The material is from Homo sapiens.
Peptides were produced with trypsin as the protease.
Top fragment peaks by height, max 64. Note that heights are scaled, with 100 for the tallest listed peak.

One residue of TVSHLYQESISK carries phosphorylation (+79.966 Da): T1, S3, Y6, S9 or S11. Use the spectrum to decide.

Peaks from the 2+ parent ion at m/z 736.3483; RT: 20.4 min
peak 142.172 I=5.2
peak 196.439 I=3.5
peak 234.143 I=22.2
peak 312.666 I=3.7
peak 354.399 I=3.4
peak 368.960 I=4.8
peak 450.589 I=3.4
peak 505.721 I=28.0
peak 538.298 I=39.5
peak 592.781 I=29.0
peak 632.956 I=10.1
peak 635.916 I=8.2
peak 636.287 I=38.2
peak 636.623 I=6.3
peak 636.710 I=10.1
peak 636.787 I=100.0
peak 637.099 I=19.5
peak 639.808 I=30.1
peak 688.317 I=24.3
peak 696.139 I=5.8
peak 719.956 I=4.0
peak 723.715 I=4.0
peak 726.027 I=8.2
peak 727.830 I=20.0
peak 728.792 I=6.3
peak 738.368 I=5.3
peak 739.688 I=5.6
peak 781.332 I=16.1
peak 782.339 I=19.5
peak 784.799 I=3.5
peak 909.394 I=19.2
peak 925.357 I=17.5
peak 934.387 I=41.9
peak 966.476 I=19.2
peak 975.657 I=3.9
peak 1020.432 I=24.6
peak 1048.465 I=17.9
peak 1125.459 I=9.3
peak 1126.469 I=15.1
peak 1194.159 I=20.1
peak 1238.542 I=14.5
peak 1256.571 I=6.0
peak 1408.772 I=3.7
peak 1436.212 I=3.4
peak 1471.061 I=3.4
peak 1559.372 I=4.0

The modification is assigned to Y6: TVSHLY[+79.9663]QESISK. What is seen for b5 at 538.298, y9^2 at 592.781 and y7 at 934.387 fits Y6 and does not fit S3. The modification must be on Y6, not on S9, to fit b6 at 781.332 and b7 at 909.394. With the modification on Y6 there is a fit to b5 at 538.298, y10^2 at 636.287 and y7 at 934.387; with it on T1 there is not.

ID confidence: very high, 99%
Peak annotations: 234.143 is y2 | 538.298 is b5 | 592.781 is y9^2 | 636.287 is y10^2 | 727.830 is prec-17^2 | 781.332 is b6 | 909.394 is b7 | 934.387 is y7 | 1020.432 is b8-18 | 1125.459 is b9 | 1238.542 is b10